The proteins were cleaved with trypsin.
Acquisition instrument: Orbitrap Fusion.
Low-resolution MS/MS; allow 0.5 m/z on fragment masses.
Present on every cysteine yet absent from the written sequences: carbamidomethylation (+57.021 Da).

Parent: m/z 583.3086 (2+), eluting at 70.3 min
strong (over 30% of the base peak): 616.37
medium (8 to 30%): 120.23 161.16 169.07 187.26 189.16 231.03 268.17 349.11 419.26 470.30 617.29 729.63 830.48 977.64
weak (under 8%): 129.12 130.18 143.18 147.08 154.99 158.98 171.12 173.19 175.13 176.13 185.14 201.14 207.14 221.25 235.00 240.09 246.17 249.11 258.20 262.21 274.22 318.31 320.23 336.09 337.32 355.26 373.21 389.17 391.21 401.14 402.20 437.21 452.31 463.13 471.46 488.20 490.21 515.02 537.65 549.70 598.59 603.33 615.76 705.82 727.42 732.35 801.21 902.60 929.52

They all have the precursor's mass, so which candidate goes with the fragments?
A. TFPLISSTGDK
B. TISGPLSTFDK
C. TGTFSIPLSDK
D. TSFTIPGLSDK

Option D: TSFTIPGLSDK. Matched b and y ions stand at 3 for A, 3 for B, 4 for C and 10 for D.

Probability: 99%
Explained peaks:
120.23 → immonium F
129.12 → y1-H2O
147.08 → y1
161.16 → a2
171.12 → b2-H2O
189.16 → b2
262.21 → y2
318.31 → b3-H2O
336.09 → b3
349.11 → y3
419.26 → b4-H2O
437.21 → b4
616.37 → y6
617.29 → y6 isotope
729.63 → y7
830.48 → y8
977.64 → y9